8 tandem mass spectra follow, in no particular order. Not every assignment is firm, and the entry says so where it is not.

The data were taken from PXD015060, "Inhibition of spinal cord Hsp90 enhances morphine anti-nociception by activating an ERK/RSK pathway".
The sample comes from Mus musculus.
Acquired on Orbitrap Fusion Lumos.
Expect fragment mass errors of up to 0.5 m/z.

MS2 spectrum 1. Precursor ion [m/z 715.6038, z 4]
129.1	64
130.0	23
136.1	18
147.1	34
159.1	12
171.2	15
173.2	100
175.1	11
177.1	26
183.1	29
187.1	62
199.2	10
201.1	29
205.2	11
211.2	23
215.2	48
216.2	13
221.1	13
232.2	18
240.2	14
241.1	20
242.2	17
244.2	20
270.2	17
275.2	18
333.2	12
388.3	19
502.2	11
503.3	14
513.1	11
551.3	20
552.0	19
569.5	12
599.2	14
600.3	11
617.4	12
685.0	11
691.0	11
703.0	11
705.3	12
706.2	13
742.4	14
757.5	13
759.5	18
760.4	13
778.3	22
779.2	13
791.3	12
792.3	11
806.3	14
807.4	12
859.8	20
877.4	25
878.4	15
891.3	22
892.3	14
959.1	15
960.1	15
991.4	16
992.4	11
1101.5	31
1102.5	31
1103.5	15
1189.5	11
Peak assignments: -
Peptide: no confident match

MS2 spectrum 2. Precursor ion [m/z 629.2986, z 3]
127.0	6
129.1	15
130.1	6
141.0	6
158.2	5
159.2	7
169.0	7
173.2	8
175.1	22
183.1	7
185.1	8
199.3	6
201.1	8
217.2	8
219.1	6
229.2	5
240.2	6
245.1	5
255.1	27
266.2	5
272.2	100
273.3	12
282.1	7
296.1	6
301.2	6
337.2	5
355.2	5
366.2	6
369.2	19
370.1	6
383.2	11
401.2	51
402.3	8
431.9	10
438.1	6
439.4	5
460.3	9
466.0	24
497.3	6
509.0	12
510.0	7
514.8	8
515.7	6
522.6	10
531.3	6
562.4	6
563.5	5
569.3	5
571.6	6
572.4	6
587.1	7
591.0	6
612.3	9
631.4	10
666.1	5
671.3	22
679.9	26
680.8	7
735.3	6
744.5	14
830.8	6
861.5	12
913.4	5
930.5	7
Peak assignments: 175.1 is y1 | 272.2 is y2 | 369.2 is y3 | 185.1 is y3^2 | 514.8 is y9^2 | 129.1 is b2 | 301.2 is b4 | 255.1 is y2-17 | 913.4 is y8-18 | 930.5 is y9-98 | 466.0 is y9-98^2 | 522.6 is y10-98^2 | 744.5 is y14-98^2 | 370.1 is y3 13C
Peptide: GAGDEVSELPAPARS(+79.97)PPR 98%

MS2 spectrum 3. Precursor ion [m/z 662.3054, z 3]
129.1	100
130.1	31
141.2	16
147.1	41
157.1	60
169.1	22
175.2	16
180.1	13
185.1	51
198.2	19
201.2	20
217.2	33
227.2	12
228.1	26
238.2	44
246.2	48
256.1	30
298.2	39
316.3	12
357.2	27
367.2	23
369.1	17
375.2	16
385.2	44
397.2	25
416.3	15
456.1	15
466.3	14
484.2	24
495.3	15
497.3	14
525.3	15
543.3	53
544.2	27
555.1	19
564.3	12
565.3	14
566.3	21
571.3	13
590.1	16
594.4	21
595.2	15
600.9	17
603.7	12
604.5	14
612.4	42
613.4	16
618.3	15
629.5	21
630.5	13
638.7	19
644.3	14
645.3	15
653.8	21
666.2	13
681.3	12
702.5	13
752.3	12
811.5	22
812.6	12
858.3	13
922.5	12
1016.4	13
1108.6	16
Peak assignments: 147.1 is y1 | 246.2 is y2 | 375.2 is y3 | 543.3 is y5 | 603.7 is y11^2 | 185.1 is b2 | 256.1 is b3 | 385.2 is b4 | 484.2 is b5 | 129.1 is y1-18 | 811.5 is y8-98 | 1108.6 is y11-98 | 702.5 is y13-98^2 | 238.2 is b3-18 | 367.2 is b4-18 | 466.3 is b5-18 | 594.4 is b6-18 | 681.3 is b7-98 | 565.3 is b11-18^2 | 157.1 is a2 | 228.1 is a3 or y2-18 | 357.2 is y3-18 or a4 | 525.3 is y5-18 or b11-98^2 | 555.1 is y11-98^2 or y10^2 | 612.4 is b6 or y6-98 | 812.6 is y8-98 13C
Peptide: SPAEVKS(+79.97)PAEAKS(+79.97)PAEVK 98%

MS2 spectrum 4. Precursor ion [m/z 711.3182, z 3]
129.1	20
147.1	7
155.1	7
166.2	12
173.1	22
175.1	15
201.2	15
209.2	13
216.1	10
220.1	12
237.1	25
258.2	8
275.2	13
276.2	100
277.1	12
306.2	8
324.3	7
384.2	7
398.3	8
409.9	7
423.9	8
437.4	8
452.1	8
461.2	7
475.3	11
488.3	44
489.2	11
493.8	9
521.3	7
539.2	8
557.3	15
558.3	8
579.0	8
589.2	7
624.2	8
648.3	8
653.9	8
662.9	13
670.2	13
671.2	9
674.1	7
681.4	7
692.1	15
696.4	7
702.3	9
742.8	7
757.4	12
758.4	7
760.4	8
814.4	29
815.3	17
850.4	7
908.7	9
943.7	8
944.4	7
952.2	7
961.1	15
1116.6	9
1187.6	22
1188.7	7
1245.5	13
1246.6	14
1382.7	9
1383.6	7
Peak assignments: 175.1 is y1 | 276.2 is y2 | 488.3 is y4 | 521.3 is y9^2 | 201.2 is b2 | 423.9 is b8^2 | 557.3 is y5-98 | 670.2 is y6-98 | 757.4 is y7-98 | 1382.7 is y14-98 | 692.1 is y14-98^2 | 760.4 is y15-98^2 | 961.1 is y19-98^2 | 398.3 is b4-18 | 173.1 is a2 | 489.2 is y4 13C | 758.4 is y7-98 13C | 1383.6 is y14-98 13C
Peptide: LSQSVHHGASSEGSLS(+79.97)PDTR 90%; or LSQSVHHGASSEGS(+79.97)LSPDTR 5%
The peaks do not settle the modification site.

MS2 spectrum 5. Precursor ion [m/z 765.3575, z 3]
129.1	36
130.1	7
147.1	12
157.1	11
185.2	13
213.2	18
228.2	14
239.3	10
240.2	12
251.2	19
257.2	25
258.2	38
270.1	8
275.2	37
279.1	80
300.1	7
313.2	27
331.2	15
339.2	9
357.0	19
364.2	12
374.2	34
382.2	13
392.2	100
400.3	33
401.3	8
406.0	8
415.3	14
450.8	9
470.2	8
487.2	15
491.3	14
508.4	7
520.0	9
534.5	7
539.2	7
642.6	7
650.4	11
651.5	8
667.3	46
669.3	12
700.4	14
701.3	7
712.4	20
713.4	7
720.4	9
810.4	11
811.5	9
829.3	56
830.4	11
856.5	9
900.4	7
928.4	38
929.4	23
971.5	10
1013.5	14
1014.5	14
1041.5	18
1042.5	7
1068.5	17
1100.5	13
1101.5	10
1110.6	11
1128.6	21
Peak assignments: 147.1 is y1 | 331.2 is y3 | 810.4 is y7 | 185.2 is b2 | 470.2 is b4 | 700.4 is b6 | 829.3 is b7 | 415.3 is b7^2 | 928.4 is b8 | 1041.5 is b9 | 1128.6 is b10 | 129.1 is y1-18 | 313.2 is y3-18 | 400.3 is y4-98 | 712.4 is y7-98 | 856.5 is y9-98 | 971.5 is y10-98 | 1110.6 is b10-18 | 900.4 is a8 | 1013.5 is a9 | 401.3 is y4-98 13C | 701.3 is b6 13C | 830.4 is b7 13C | 929.4 is b8 13C | 1042.5 is b9 13C
Peptide: SPERTEEVLSPDGSPSKS(+79.97)PSK 85%; or SPERTEEVLSPDGSPS(+79.97)KSPSK 10%
The peaks do not settle the modification site.

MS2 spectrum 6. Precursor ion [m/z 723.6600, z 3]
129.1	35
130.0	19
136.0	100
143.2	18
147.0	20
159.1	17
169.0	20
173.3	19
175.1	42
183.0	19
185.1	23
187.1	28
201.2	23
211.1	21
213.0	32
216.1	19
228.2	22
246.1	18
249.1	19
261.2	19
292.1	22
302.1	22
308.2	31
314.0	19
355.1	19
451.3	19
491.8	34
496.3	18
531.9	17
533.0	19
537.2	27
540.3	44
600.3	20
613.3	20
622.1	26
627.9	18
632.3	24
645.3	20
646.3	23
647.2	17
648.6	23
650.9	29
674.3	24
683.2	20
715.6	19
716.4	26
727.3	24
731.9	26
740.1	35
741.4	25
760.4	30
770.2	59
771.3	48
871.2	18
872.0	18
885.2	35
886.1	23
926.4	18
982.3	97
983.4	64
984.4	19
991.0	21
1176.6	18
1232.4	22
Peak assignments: 175.1 is y1 | 540.3 is y4 | 770.2 is y6 | 885.2 is y7 | 982.3 is y8 | 491.8 is y8^2 | 613.3 is y9^2 | 292.1 is b2 | 760.4 is b6 | 926.4 is b8-18 | 136.0 is Y immonium | 886.1 is y7 13C | 983.4 is y8 13C
Peptide: KYQLNLPSY(+79.97)PDTECVYR 55%; or KYQLNLPS(+79.97)YPDTECVYR 35%; or KY(+79.97)QLNLPSYPDTECVYR 5%
The peaks do not settle the modification site.

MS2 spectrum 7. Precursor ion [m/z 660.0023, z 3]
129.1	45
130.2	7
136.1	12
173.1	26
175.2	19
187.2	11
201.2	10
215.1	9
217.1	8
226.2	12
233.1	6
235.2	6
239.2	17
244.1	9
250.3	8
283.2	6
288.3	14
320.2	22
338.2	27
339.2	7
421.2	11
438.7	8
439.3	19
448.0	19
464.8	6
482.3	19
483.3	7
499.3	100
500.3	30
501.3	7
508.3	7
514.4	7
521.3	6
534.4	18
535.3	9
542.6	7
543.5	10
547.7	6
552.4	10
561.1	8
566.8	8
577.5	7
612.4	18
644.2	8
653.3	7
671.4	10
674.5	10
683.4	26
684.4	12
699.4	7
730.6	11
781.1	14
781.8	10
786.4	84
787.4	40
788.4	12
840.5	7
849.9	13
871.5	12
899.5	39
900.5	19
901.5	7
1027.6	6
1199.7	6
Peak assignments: 175.2 is y1 | 288.3 is y2 | 499.3 is y4 | 250.3 is y4^2 | 612.4 is y5 | 683.4 is y6 | 786.4 is y7 | 899.5 is y8 | 1027.6 is y9 | 514.4 is y9^2 | 1199.7 is y11 | 730.6 is y13^2 | 201.2 is b2 | 338.2 is b3 | 482.3 is y4-17 | 840.5 is y15-98^2 | 320.2 is b3-18 | 421.2 is b4-98 | 173.1 is a2 | 483.3 is y4-17 13C | 500.3 is y4 13C | 684.4 is y6 13C | 787.4 is y7 13C | 900.5 is y8 13C
Peptide: SLHT(+79.97)LFGDKLCAIPNLR 70%; or S(+79.97)LHTLFGDKLCAIPNLR 25%
The peaks do not settle the modification site.

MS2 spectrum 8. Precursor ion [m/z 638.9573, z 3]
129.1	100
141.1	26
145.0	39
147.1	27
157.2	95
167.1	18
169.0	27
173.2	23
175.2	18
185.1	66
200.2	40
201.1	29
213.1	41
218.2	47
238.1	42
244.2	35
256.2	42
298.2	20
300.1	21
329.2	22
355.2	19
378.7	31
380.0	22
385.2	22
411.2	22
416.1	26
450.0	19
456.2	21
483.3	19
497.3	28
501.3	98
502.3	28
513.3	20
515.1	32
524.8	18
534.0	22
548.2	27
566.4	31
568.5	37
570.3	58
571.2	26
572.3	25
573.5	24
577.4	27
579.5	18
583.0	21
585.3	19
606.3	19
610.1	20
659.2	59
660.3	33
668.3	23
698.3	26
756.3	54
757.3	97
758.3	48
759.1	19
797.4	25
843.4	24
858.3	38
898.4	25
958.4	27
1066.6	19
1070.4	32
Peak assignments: 147.1 is y1 | 218.2 is y2 | 501.3 is y5 | 668.3 is y6 | 583.0 is y11^2 | 610.1 is y17^3 | 185.1 is b2 | 256.2 is b3 | 385.2 is b4 | 456.2 is b5 | 756.3 is b14^2 | 129.1 is y1-18 | 200.2 is y2-18 | 329.2 is y3-18 | 483.3 is y5-18 | 570.3 is y6-98 | 698.3 is y7-98 | 797.4 is y8-98 | 450.0 is y9-98^2 | 1066.6 is y11-98 | 167.1 is b2-18 | 238.1 is b3-18 | 659.2 is b13-98^2 | 157.2 is a2 | 606.3 is parent-98^3 | 502.3 is y5 13C | 571.2 is y6-98 13C
Peptide: SPAEAKS(+79.97)PATVKS(+79.97)PGEAK 98%